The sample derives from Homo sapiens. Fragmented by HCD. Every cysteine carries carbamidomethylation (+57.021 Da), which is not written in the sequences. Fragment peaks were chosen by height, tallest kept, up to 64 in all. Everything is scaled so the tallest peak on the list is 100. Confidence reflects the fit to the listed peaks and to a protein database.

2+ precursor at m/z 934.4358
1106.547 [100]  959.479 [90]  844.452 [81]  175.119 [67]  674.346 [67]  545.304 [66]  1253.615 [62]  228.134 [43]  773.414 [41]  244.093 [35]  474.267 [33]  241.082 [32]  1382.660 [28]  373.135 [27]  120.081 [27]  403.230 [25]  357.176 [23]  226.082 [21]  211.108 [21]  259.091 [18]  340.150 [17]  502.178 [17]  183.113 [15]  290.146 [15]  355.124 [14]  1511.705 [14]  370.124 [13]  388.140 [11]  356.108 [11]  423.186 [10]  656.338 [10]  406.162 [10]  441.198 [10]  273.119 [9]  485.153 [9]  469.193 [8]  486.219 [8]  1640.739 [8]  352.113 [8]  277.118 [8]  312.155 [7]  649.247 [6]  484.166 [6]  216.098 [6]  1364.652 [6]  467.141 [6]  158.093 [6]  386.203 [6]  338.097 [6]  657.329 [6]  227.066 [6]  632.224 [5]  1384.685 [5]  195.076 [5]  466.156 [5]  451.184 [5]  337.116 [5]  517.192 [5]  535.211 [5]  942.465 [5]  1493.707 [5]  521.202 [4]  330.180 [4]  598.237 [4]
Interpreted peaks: y1 = 175.119 | y2 = 290.146 | y3 = 403.230 | y4 = 474.267 | y5 = 545.304 | y6 = 674.346 | y7 = 773.414 | y8 = 844.452 | y9 = 959.479 | y10 = 1106.547 | y11 = 1253.615 | y12 = 1382.660 | y13 = 1511.705 | y14 = 1640.739 | b2 = 228.134 | b3 = 357.176 | b4 = 486.219 | y1-NH3 = 158.093 | y2-NH3 = 273.119 | y3-NH3 = 386.203 | y6-H2O = 656.338 | y12-H2O = 1364.652 | b2-NH3 = 211.108 | b3-NH3 = 340.150 | b4-NH3 = 469.193 | b5-NH3 = 598.237 | NE-CO internal = 216.098 | NE-H2O internal = 226.082 | EE-H2O internal = 241.082 | NE internal = 244.093 | EE internal = 259.091 | EF internal = 277.118 | NEE-H2O internal = 355.124 | NEE internal = 373.135 | EEF internal = 406.162 | NEEE internal = 502.178 | immonium F = 120.081
Rank 1: INEEEFFDAVEAALDR [firm]
Calculated monoisotopic mass: 1866.8636 Da | Mass error: -3.5 ppm | Bond coverage: 14 of 15 | Taxon: Homo sapiens | Stretches of unproven order: I1-N2